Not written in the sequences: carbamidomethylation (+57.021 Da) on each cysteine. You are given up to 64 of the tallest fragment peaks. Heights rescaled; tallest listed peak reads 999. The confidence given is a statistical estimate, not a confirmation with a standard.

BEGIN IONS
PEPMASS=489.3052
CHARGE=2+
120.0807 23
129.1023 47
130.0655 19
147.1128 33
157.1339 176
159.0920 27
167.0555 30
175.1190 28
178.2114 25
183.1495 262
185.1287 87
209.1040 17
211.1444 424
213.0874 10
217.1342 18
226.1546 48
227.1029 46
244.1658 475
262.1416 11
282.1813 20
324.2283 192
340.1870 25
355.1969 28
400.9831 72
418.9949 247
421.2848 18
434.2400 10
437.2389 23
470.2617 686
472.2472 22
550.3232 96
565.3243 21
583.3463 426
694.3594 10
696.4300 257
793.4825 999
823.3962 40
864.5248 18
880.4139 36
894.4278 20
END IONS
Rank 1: LAPLIPEPK
Certainty: secure, 99%
Competing matches: none
Modified residues: none | Share of listed intensity explained: 86% | Bonds covered: 7 of 8 | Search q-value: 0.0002 | From protein: Protein lava lamp-like (LOC113508037, A0A7E5X0V2) | Protein positions: 485-493 | Order taken from the database: P6-E7
Fragment assignments: y7+ 793.4825 | y4+ 470.2617 | y2+ 244.1658 | y5+ 583.3463 | internal PL 211.1444 | internal PL-CO 183.1495 | y6+ 696.4300 | internal PLI 324.2283 | a2+ 157.1339 | internal PLIPE 550.3232 | b2+ 185.1287 | y2-H2O+ 226.1546 | y1-H2O+ 129.1023 | internal PE 227.1029 | y1+ 147.1128 | y3-H2O+ 355.1969 | internal IPE 340.1870 | internal IPEP 437.2389 | b3+ 282.1813 | internal PLIP 421.2848 | y8+ 864.5248

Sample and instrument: Species listed for the study: Spodoptera frugiperda and Trichoplusia ni. Protease: trypsin. Peaks come from MaxQuant's processed lists, in which most multiply charged fragments are given as 1+.